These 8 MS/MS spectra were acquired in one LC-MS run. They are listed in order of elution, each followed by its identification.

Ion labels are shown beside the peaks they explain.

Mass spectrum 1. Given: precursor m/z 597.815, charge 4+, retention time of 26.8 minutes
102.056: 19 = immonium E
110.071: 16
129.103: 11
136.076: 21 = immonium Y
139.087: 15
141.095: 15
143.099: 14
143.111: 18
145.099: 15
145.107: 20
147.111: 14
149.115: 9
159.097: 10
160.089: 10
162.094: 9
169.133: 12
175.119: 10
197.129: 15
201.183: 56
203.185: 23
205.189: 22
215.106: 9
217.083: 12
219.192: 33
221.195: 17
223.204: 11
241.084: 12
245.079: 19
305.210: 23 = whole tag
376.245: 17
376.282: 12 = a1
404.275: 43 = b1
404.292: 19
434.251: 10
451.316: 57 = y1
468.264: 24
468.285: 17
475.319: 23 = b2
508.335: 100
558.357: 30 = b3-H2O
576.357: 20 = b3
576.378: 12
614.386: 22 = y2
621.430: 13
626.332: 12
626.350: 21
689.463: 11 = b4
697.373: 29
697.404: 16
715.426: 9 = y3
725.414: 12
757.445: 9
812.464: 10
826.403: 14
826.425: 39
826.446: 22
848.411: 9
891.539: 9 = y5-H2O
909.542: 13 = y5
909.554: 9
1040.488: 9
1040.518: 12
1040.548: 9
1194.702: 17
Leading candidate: (itraq8)-VATLNSEEESDPPTYK(itraq8)
Chance of being right: 0.99
Theoretical neutral mass: 2387.2318 Da; Share of listed intensity explained: 26%; Backbone bonds with an ion: 8 of 15; Order not shown by the fragments: N5-D11

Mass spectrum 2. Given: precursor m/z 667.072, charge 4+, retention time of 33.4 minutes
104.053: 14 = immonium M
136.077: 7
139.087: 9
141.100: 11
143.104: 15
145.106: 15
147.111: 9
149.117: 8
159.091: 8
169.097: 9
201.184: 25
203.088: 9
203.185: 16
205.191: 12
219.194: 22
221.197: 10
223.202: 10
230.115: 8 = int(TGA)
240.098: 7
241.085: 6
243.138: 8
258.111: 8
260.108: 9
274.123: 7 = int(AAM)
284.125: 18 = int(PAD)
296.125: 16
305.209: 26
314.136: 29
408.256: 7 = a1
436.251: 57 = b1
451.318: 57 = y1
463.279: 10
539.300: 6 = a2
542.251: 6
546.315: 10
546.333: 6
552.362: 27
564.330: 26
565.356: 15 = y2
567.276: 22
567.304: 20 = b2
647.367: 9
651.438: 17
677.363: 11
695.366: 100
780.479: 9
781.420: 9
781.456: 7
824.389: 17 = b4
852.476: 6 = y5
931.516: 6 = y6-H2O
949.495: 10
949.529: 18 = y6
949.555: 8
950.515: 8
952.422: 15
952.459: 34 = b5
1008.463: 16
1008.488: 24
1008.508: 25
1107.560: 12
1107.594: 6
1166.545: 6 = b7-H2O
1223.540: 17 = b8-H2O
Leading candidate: (itraq8)-MMQEQMTGAAMAMPADTNK(itraq8)
Chance of being right: 0.90
Theoretical neutral mass: 2664.2663 Da; Share of listed intensity explained: 31%; Backbone bonds with an ion: 8 of 18; Order not shown by the fragments: Q3-E4, M6-M13, A15-T17

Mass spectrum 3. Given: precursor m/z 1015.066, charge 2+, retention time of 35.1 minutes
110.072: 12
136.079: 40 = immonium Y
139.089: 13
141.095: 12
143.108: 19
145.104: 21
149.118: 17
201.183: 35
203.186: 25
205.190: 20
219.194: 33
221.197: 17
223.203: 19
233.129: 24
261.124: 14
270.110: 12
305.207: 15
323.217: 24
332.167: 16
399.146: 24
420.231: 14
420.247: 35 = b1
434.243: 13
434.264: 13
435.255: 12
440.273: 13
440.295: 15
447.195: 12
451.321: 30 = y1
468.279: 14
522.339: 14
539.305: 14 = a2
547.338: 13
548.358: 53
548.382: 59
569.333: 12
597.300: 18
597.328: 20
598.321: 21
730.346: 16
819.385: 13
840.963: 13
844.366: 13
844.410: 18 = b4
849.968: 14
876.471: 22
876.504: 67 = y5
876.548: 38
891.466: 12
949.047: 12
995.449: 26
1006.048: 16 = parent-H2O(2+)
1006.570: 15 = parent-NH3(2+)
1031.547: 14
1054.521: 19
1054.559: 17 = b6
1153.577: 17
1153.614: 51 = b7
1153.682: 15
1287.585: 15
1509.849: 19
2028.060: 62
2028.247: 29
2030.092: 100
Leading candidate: (itraq8)-DFYNPLVPEAQK(itraq8)
Chance of being right: 0.90
Theoretical neutral mass: 2028.1142 Da; Share of listed intensity explained: 21%; Backbone bonds with an ion: 5 of 11; Order not shown by the fragments: F2-N4, P5-L6, P8-Q11

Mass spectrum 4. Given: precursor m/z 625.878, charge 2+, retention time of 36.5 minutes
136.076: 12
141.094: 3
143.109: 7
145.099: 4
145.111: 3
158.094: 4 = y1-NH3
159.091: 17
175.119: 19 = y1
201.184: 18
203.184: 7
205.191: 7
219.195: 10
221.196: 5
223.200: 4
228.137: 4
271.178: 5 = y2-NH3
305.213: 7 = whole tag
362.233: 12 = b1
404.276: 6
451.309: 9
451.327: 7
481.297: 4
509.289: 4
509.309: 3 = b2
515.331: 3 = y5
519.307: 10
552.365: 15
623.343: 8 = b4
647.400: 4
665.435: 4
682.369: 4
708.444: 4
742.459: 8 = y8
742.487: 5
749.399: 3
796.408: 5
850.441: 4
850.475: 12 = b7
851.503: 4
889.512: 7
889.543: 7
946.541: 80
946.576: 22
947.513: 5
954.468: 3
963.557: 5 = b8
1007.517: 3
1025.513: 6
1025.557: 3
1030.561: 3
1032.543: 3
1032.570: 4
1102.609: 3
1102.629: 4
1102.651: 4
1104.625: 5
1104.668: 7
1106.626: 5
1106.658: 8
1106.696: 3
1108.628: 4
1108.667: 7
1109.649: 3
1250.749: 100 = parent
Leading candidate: (itraq8)-GFGGIGGILR
Chance of being right: 0.90
Theoretical neutral mass: 1249.7450 Da; Share of listed intensity explained: 32%; Backbone bonds with an ion: 7 of 9; Order not shown by the fragments: none

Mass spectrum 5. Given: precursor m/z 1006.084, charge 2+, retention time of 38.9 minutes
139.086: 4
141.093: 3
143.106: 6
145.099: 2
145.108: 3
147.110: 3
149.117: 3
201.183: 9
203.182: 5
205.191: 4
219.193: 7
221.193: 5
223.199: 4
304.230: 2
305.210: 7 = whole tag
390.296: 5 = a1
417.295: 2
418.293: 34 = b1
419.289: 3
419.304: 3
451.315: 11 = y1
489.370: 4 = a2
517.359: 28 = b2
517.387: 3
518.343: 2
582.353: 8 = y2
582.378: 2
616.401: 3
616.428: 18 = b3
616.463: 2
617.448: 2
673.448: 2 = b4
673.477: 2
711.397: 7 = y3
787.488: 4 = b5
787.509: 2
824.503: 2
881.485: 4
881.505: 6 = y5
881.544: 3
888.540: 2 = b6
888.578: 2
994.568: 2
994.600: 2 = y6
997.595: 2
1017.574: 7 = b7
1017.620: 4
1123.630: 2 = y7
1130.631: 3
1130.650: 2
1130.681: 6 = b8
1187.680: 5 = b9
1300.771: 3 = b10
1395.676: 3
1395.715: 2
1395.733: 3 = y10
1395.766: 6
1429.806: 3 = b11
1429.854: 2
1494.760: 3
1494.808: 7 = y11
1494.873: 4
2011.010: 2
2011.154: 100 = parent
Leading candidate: (itraq8)-LVVGNTEIGIEMK(itraq8)
Chance of being right: 0.99
Theoretical neutral mass: 2010.1645 Da; Share of listed intensity explained: 67%; Backbone bonds with an ion: 12 of 12; Order not shown by the fragments: none

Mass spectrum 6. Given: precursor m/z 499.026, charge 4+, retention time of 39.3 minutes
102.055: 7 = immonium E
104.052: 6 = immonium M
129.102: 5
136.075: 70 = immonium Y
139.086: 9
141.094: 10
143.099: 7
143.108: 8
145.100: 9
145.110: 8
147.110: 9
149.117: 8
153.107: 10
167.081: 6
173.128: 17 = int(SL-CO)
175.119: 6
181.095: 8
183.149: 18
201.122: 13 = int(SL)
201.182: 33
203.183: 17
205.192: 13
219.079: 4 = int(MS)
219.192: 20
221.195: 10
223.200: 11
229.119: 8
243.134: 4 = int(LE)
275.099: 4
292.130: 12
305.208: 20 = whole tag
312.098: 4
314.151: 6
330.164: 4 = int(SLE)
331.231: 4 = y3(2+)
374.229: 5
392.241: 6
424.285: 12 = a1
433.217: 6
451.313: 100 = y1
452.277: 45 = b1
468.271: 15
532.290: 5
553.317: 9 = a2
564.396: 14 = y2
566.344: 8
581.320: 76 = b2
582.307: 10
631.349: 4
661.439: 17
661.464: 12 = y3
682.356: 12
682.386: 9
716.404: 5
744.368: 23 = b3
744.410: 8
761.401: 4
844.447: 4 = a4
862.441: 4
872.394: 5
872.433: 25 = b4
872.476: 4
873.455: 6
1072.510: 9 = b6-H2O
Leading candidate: (itraq8)-FEYQMSLEPIK(itraq8)
Chance of being right: 0.99
Theoretical neutral mass: 1992.0852 Da; Share of listed intensity explained: 55%; Backbone bonds with an ion: 7 of 10; Order not shown by the fragments: M5-E8

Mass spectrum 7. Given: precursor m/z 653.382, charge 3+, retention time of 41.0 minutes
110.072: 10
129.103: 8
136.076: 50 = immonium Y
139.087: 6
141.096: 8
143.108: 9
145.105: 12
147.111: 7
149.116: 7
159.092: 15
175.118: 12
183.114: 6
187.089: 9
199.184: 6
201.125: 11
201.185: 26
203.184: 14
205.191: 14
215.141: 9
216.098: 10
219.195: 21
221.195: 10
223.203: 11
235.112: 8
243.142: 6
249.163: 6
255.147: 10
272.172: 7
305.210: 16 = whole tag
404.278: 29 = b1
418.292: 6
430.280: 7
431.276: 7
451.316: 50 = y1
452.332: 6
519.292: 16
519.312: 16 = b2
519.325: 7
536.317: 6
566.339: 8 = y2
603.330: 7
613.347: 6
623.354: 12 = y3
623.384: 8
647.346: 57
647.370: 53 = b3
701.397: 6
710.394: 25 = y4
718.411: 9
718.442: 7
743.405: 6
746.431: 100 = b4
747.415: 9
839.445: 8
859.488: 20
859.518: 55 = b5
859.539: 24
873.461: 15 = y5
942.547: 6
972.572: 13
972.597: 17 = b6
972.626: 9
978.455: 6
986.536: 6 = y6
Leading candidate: (itraq8)-VDQVIILYSGDK(itraq8)
Chance of being right: 0.99
Theoretical neutral mass: 1957.1346 Da; Share of listed intensity explained: 46%; Backbone bonds with an ion: 11 of 11; Order not shown by the fragments: none

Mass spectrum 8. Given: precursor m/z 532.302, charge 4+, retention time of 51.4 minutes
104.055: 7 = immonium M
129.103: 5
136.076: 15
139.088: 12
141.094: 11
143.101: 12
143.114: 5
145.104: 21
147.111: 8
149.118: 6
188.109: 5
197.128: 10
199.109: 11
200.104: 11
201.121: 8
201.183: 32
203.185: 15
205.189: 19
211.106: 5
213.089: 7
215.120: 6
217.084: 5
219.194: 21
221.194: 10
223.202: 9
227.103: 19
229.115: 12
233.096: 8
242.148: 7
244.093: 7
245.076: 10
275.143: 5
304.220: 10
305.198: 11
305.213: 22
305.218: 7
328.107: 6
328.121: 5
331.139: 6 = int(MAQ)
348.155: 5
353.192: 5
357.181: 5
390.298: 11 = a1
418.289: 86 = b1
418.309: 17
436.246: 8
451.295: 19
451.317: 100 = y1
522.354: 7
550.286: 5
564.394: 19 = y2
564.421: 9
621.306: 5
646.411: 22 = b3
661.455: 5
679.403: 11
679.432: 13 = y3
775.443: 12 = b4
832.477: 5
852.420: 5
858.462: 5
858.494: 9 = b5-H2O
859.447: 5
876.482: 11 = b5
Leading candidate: (itraq8)-IIDETMAQLQDLK(itraq8)
Chance of being right: 0.99
Theoretical neutral mass: 2125.1914 Da; Share of listed intensity explained: 36%; Backbone bonds with an ion: 7 of 12; Order not shown by the fragments: I2-D3, M6-Q10

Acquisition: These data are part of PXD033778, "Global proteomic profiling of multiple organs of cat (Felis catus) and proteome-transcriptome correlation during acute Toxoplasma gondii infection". The sample was sourced from Felis catus. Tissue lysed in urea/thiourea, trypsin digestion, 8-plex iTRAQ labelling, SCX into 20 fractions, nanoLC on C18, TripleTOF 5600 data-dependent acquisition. Sample conditions: time: 7 days post-infection. Proteins were cut into peptides with trypsin. Analysis was carried out on TripleTOF 5600.